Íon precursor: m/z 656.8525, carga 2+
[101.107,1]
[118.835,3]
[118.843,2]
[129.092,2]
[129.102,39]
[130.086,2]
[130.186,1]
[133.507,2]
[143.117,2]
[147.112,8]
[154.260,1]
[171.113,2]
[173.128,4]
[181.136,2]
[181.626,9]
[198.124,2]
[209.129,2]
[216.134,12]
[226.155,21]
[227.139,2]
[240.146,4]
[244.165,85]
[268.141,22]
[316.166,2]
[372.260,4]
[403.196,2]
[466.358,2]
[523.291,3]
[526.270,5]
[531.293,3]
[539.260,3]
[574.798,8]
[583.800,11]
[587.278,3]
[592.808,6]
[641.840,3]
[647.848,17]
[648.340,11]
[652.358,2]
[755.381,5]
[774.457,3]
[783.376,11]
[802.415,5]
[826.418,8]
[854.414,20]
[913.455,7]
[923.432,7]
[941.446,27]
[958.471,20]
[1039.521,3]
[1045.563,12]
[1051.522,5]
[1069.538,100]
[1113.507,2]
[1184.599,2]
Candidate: [Gln->pyro-Glu]-QRPSSPFASKPK, confident, 99%
Precursor mass error: -2.4 ppm
Intensity explained: 86%
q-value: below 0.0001
Measured neutral mass: 1311.690 Da
Residues the ladder does not order: Q1-R2, P3-S5, P6-F7
Ion assignments: {"101.11": "immonium K", "129.10": "y1-18", "130.09": "y1-17", "147.11": "y1", "198.12": "internal SK-18", "216.13": "internal SK", "226.16": "y2-18", "227.14": "y2-17", "240.15": "a2", "244.17": "y2", "268.14": "b2", "316.17": "internal PFA", "372.26": "y3", "403.20": "internal SPFA", "523.29": "y10^2", "526.27": "b10-18^2", "531.29": "internal PFASK", "539.26": "b5", "574.80": "b11-18^2", "583.80": "b11^2", "587.28": "internal PSSPFA", "647.85": "precursor-18^2", "648.34": "precursor-17^2", "755.38": "a7", "774.46": "y7", "783.38": "b7", "826.42": "a8", "854.41": "b8", "913.46": "a9", "923.43": "b9-18", "941.45": "b9", "1045.56": "y10", "1051.52": "b10-18", "1069.54": "b10"}

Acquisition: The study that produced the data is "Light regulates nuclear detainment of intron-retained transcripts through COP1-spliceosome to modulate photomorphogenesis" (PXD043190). The sample is from Arabidopsis thaliana. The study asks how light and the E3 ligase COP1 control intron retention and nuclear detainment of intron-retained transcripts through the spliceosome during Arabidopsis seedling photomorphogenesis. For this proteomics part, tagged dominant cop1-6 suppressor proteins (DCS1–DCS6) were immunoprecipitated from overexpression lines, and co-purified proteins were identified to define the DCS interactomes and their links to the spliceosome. Sample details: genotype: DCS1 overexpression (YFP tag); treatment: immunoprecipitation bait DCS1 (YFP tag). The proteins underwent trypsin digestion. Which instrument and fragmentation? Orbitrap Fusion and HCD.